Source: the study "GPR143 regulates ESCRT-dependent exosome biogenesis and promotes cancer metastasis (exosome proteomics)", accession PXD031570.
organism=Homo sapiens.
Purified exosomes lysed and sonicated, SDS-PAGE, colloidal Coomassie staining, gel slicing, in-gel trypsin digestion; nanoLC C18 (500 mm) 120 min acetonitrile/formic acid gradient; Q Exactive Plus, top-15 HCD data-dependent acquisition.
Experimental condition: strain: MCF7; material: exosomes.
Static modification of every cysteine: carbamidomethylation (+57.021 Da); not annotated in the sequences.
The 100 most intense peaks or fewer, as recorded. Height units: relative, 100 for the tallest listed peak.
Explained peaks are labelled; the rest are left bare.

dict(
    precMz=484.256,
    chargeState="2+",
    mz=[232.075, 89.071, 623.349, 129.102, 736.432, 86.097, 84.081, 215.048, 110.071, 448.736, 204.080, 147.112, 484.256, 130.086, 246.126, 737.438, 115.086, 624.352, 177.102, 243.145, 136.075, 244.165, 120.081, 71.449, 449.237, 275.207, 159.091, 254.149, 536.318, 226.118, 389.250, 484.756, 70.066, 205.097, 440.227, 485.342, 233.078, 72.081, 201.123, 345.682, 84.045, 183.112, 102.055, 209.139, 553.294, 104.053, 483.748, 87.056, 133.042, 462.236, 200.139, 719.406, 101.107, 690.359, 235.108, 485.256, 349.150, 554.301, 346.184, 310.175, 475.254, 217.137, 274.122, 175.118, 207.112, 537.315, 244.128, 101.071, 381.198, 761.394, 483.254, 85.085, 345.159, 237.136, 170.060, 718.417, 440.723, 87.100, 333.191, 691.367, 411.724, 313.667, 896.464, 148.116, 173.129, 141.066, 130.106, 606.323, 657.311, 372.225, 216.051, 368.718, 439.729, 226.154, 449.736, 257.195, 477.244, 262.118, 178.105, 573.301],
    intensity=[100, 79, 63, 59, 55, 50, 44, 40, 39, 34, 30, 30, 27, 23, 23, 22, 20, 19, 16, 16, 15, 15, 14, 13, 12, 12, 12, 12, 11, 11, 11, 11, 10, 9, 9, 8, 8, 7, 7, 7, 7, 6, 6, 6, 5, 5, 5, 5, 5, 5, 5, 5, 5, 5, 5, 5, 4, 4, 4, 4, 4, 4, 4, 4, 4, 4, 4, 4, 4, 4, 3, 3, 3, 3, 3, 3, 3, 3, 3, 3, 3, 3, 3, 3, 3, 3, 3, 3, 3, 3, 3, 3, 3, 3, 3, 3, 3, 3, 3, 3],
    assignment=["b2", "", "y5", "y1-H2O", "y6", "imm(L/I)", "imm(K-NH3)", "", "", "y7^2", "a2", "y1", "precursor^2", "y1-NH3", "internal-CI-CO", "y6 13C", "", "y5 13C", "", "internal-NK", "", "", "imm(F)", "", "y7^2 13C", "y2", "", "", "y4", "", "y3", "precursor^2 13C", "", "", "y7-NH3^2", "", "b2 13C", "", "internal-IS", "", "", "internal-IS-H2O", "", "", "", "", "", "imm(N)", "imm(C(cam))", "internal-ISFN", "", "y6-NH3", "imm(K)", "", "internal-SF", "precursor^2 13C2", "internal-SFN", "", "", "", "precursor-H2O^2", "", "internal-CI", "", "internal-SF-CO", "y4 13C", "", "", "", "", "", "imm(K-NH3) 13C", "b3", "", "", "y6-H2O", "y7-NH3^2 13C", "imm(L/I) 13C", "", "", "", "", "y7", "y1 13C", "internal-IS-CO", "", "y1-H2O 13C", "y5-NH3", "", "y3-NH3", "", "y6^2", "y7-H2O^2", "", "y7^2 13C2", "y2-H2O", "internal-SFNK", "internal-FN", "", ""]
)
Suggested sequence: ACISFNKK (confidence 0.99)
Modified residues: only the fixed ones
Elemental formula: C42H70N12O12S
Theoretical neutral mass: 966.4957 Da
Explained intensity: 65%
Bonds covered: 7 of 7
Source protein: RNA polymerase-associated protein CTR9 homolog (CTR9, Q6PD62)
Protein positions: 170-177
Neutral mass: 966.497 Da